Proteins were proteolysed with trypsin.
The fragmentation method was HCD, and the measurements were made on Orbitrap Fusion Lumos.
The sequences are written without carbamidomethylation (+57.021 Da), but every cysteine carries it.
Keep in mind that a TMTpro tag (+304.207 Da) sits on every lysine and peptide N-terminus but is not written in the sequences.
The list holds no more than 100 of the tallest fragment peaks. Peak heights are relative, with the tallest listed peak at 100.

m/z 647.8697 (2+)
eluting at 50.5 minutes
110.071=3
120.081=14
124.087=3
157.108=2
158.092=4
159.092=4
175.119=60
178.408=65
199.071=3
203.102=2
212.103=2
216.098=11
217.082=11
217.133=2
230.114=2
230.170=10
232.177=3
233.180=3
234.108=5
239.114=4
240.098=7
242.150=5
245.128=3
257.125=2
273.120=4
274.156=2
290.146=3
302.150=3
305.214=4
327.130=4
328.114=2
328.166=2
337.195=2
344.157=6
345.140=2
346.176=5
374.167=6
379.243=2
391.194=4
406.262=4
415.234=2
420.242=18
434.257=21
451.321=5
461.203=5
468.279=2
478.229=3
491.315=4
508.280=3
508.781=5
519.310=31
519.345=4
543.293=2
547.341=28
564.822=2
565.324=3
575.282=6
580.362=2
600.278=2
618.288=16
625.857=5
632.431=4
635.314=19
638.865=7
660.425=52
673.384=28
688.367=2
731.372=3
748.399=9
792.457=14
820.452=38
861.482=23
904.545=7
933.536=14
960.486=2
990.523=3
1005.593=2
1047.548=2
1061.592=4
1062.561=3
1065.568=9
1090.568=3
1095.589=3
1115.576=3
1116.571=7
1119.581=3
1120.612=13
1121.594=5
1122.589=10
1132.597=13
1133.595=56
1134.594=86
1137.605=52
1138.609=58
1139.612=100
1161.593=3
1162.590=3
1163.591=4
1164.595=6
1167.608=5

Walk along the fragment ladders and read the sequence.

The precursor ion (m/z 647.8697, charge 2+) has a neutral mass of 1293.725 Da.

Reading from the C-terminal end, the y series starts at water plus a proton (19.018):
y1 175.119: +156.101 = R
y2 290.146: +115.027 = D
y3 391.194: +101.048 = T
y5 635.314: +244.120 = a gap that fits F + P, or L/I + M (order open)
y6 748.399: +113.085 = L/I
y7 861.482: +113.083 = L/I
End of the y ladder to MH+: 433.25 = E with the terminal +304.21

b-ion series, N-terminus onward, starting at 1.007 (a proton):
b1 434.257: +433.250 = E with the terminal +304.21
b2 547.341: +113.084 = L/I
b3 660.425: +113.084 = L/I
b5 904.545: +244.120 = a gap that fits F + P, or L/I + M (order open)
b6 1005.593: +101.048 = T
b7 1120.612: +115.019 = D
From: last b ion; to: whole peptide (MH+ - H2O); difference: 156.11 = R

The steps fix ELL[gap 244.120]TDR, where a mass stands for residues that they leave open. L stands for leucine or isoleucine, which have the same mass.

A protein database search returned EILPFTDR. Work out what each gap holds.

244.120: PF, 244.121 by calculation
Peptide mass: 1293.725 Da (calculated).

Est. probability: 99%
Identified fragments:
mz,ion
120.081,F immonium
157.108,y1-18
158.092,y1-17
175.119,y1
273.120,y2-17
290.146,y2
305.214,intact tag
328.166,internal-PFT-18
346.176,internal-PFT
374.167,y3-17
391.194,y3
406.262,a1
434.257,b1
461.203,internal-PFTD
519.345,a2
547.341,b2
618.288,y5-17
632.431,a3
635.314,y5
638.865,prec-18^2+
660.425,b3
731.372,y6-17
748.399,y6
861.482,y7
904.545,b5
1005.593,b6
1120.612,b7